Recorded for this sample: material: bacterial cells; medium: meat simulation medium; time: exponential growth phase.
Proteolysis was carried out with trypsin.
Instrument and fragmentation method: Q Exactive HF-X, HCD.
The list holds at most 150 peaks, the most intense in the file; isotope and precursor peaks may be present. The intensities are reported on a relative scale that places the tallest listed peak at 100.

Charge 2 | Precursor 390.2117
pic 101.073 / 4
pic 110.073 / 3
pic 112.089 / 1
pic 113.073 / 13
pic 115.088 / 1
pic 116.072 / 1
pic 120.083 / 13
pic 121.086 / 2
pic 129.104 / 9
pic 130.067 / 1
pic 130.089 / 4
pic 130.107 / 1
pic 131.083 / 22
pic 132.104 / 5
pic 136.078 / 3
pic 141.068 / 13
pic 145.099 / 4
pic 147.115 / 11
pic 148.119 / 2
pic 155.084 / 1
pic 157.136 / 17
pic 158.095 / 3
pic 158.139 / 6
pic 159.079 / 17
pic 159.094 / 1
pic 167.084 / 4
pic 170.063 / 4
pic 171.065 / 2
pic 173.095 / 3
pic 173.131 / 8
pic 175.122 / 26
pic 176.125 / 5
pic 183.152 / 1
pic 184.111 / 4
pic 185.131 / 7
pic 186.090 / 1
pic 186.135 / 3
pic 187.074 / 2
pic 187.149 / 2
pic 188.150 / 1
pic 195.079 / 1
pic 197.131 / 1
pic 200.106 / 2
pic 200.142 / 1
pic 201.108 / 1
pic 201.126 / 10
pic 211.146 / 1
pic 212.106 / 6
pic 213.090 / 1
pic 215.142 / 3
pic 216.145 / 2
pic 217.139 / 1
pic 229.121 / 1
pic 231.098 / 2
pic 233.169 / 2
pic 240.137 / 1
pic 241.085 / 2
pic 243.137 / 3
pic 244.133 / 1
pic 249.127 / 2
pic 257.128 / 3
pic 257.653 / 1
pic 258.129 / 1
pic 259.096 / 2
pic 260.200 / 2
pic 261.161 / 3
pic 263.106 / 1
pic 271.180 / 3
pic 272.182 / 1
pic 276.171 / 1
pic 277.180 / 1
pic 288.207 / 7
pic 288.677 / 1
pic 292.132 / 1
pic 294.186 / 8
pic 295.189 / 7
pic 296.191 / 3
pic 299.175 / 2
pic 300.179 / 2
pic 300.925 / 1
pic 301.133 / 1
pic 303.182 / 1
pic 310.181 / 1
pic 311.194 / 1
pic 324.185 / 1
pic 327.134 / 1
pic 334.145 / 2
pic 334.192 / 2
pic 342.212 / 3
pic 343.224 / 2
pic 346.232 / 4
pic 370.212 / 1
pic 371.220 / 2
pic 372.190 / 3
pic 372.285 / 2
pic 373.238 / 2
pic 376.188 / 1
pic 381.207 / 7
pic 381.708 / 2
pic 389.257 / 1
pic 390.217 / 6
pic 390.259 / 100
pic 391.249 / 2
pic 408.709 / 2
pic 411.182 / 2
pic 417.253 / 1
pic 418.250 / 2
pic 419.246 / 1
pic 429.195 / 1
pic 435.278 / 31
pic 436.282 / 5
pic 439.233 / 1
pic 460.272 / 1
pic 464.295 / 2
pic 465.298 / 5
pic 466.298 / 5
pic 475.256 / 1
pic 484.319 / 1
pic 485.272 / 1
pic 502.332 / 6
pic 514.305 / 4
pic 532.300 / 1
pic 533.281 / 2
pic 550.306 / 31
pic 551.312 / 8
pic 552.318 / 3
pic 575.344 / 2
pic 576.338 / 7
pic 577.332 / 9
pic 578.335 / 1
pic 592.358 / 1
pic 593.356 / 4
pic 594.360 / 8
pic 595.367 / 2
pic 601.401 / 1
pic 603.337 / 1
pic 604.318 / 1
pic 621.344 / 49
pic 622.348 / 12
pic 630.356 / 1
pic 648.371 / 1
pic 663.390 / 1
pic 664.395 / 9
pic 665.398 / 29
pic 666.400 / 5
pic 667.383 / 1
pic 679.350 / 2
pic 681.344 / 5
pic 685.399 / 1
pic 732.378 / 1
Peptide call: GTADFLR
Assignment confidence: firm, 99%
Modified residues: none | Theoretical neutral mass: 778.3974 Da | Explained intensity: 39% | Order not fixed by the main ion series: G1-T2
Identified fragments:
ion	m/z
immonium R-NH3	112.089
immonium F	120.083
immonium F 13C	121.086
a2	131.083
b2-H2O	141.068
int(TA-CO)	145.099
int(TA-H2O)	155.084
y1-NH3	158.095
b2	159.079
int(TA)	173.095
y1	175.122
y1 13C	176.125
int(AD)	187.074
b3-H2O	212.106
int(FL-CO)	233.169
int(FL)	261.161
int(DF)	263.106
y2-NH3	271.180
y2-NH3 13C	272.182
y2	288.207
b4-H2O	327.134
int(ADF)	334.145
precursor-H2O²⁺	381.207
precursor-H2O²⁺ 13C	381.708
y3-NH3	418.250
y3	435.278
y3 13C	436.282
y4-H2O	532.300
y4-NH3	533.281
y4	550.306
y4 13C	551.312
y4 13C2	552.318
y5-H2O	603.337
y5-NH3	604.318
y5	621.344
y5 13C	622.348
Likely co-fragmented peptide: IAQGIFK (2+, m/z 388.74): y1 147.115, b2 185.131, y2 294.186, b4 370.212, y4 464.295, y5 592.358, y6 663.390